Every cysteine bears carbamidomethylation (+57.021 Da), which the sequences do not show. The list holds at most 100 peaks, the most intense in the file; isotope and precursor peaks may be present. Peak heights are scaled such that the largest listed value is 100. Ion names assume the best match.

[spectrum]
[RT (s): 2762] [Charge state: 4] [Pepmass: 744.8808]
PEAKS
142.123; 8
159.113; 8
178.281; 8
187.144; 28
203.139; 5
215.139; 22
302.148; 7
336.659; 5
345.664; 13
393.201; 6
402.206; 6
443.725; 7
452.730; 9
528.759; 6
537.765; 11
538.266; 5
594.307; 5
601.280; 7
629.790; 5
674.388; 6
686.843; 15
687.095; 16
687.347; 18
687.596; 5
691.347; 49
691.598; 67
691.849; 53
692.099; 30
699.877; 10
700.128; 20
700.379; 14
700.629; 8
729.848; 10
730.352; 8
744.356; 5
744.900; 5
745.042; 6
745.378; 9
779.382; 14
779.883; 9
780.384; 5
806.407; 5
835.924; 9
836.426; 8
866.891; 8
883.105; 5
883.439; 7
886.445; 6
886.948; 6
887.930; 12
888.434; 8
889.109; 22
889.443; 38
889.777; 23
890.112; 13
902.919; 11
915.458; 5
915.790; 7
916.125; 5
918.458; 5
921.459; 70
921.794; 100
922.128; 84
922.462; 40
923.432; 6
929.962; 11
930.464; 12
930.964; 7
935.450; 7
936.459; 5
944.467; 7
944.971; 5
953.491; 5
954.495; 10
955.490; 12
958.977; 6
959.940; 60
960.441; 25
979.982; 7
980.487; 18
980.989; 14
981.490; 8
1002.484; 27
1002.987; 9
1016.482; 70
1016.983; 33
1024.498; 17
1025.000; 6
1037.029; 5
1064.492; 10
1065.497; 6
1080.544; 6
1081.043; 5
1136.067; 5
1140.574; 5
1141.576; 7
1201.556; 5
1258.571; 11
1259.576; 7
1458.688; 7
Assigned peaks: 187.14: a2+ | 215.14: b2+ | 443.73: b9-H2O++ | 452.73: b9++ | 594.31: b12-H2O++ | 601.28: y11++ | 629.79: y12++ | 691.35: y27++++ | 691.60: y27++++ isotope | 691.85: y27++++ 2nd isotope | 692.10: y27++++ 3rd isotope | 729.85: y14++ | 730.35: y14++ isotope | 779.38: y15++ | 779.88: y15++ isotope | 780.38: y15++ 2nd isotope | 806.41: y8+ | 835.92: y16++ | 836.43: y16++ isotope | 886.45: y17++ | 886.95: y17++ isotope | 889.11: y26+++ | 889.44: y26+++ isotope | 889.78: y26+++ 2nd isotope | 890.11: y26+++ 3rd isotope | 921.46: y27+++ | 921.79: y27+++ isotope | 922.13: y27+++ 2nd isotope | 922.46: y27+++ 3rd isotope | 929.96: y18++ | 930.46: y18++ isotope | 930.96: y18++ 2nd isotope | 935.45: y9+ | 936.46: y9+ isotope | 980.49: y19++ | 980.99: y19++ isotope | 981.49: y19++ 2nd isotope | 1037.03: y20++ | 1064.49: y10+ | 1065.50: y10+ isotope | 1080.54: y21++ | 1081.04: y21++ isotope | 1201.56: y11+ | 1258.57: y12+ | 1259.58: y12+ isotope | 1458.69: y14+
Best hit: ITPPSSPHSLTSTLVSLGHEEALEMAGSK (99%)
Chemical formula: C128H210N34O45S
Theoretical neutral mass: 2975.4910 Da
Order taken from the database: I1-T2, P4-H8, S16-L17, A22-K29

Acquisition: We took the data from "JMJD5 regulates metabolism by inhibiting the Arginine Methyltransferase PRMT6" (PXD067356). Organisms in this study: Homo sapiens and Mus musculus. Sample conditions: genotype: JMJD5 wild type. Digestion enzyme: trypsin. Instrument used: Orbitrap Fusion Lumos. Fragmentation used: HCD.